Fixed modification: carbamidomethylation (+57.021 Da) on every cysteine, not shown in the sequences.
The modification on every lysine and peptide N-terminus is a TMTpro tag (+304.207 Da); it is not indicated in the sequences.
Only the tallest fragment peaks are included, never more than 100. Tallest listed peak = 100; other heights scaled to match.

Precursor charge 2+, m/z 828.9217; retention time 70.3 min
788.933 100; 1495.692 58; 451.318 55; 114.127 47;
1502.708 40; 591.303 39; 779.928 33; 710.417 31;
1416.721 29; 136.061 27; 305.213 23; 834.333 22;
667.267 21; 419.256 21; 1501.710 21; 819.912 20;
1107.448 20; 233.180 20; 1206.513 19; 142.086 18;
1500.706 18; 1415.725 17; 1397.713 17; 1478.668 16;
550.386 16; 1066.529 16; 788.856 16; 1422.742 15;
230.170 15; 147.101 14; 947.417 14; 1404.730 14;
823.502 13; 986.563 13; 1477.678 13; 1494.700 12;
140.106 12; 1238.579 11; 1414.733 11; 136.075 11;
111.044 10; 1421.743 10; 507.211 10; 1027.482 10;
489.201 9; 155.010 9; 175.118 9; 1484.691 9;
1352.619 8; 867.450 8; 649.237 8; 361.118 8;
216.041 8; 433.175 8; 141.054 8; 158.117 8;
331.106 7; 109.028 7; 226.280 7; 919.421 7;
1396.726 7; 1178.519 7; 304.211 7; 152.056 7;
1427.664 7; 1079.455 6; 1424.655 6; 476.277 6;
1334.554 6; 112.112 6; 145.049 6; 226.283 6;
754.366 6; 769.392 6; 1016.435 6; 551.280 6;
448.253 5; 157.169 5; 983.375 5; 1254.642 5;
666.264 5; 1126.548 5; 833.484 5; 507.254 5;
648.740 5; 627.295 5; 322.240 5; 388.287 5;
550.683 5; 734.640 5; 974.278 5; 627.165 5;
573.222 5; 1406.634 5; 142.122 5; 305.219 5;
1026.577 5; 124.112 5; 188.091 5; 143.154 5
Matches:
#1 NGDY(ph)LCVK (99%)
Mods: phosphorylation on Y4
Formula: C57[13C]14H116N13[15N]4O23PS
Monoisotopic mass: 1655.8239 Da
Error: +3.0 ppm
Matched intensity: 30%
Protein: Eukaryotic translation initiation factor 3 subunit B (EIF3B, P55884)
Protein positions: 522-529
Identified fragments:
mz,ion
136.075,immonium Y
216.041,immonium Y(ph)
305.213,tag ion
419.256,b1
451.318,y1
476.277,b2
550.386,y2
591.303,b3
710.417,y3
779.928,precursor-H3PO4++
819.912,precursor-H2O++
823.502,y4
834.333,b4
919.421,a5
947.417,b5
1066.529,y5
1079.455,a6
1107.448,b6
1178.519,a7
1206.513,b7
1238.579,y7

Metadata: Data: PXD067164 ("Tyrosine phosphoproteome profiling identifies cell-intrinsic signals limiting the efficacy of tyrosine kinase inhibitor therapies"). The sample comes from Homo sapiens. Sample conditions: material: cultured cancer cells; medium: RPMI-1640 with 10% FBS; extract: phosphotyrosine peptide immunoprecipitation then Fe-NTA enrichment. Proteolysis: trypsin. For these measurements the instrument was Orbitrap Exploris 480 and fragmentation was done by HCD.